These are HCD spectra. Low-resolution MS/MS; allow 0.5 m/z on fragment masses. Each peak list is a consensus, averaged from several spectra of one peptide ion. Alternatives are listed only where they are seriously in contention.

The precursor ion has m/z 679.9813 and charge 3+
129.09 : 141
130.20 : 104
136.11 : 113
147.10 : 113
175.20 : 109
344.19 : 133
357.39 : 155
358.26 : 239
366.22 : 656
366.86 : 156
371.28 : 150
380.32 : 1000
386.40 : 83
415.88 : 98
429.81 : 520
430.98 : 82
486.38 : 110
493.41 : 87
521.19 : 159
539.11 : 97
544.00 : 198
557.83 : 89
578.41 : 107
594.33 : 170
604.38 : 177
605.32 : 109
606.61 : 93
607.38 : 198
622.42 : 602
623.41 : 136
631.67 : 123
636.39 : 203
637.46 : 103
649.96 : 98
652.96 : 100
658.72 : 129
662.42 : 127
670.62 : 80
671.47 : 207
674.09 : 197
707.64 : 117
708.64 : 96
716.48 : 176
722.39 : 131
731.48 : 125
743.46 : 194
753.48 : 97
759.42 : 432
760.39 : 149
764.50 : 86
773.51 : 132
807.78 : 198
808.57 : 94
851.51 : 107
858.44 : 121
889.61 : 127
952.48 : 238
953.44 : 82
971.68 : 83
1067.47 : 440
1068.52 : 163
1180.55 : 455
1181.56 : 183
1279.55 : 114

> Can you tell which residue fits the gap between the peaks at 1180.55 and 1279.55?
The gap comes to 99.00. The residue that fits is valine (V), residue mass 99.07.

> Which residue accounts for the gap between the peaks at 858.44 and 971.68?
The gap equals 113.24 and corresponds to leucine or isoleucine (L/I), which has a residue mass of 113.08.

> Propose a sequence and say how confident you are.
RSYNTHVIDTEDNC(cam)SVK
Conf.: firm
Runners-up: nothing close

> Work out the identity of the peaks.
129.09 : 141 a1 or y1-H2O
130.20 : 104 ?
136.11 : 113 immonium Y
147.10 : 113 y1
175.20 : 109 ?
344.19 : 133 ?
357.39 : 155 ?
358.26 : 239 ?
366.22 : 656 ?
366.86 : 156 ?
371.28 : 150 ?
380.32 : 1000 b6²⁺
386.40 : 83 ?
415.88 : 98 ?
429.81 : 520 b7²⁺
430.98 : 82 ?
486.38 : 110 b8²⁺
493.41 : 87 y4
521.19 : 159 b4
539.11 : 97 ?
544.00 : 198 b9²⁺
557.83 : 89 ?
578.41 : 107 ?
594.33 : 170 b10²⁺ or a5
604.38 : 177 b5-H2O
605.32 : 109 ?
606.61 : 93 ?
607.38 : 198 y5
622.42 : 602 b5
623.41 : 136 b5 isotope
631.67 : 123 ?
636.39 : 203 ?
637.46 : 103 ?
649.96 : 98 b11-H2O²⁺
652.96 : 100 ?
658.72 : 129 ?
662.42 : 127 ?
670.62 : 80 ?
671.47 : 207 ?
674.09 : 197 precursor-H2O³⁺
707.64 : 117 ?
708.64 : 96 ?
716.48 : 176 b12²⁺
722.39 : 131 y6
731.48 : 125 ?
743.46 : 194 ?
753.48 : 97 ?
759.42 : 432 b6 or y13²⁺
760.39 : 149 ?
764.50 : 86 b13-H2O²⁺
773.51 : 132 b13²⁺
807.78 : 198 ?
808.57 : 94 ?
851.51 : 107 y7
858.44 : 121 b7
889.61 : 127 ?
952.48 : 238 y8
953.44 : 82 y8 isotope
971.68 : 83 b8
1067.47 : 440 y9
1068.52 : 163 y9 isotope
1180.55 : 455 y10
1181.56 : 183 y10 isotope
1279.55 : 114 y11

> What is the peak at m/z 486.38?
m/z 486.38 is due to b8²⁺, that is, the first 8 residues (RSYNTHVI), charge 2+.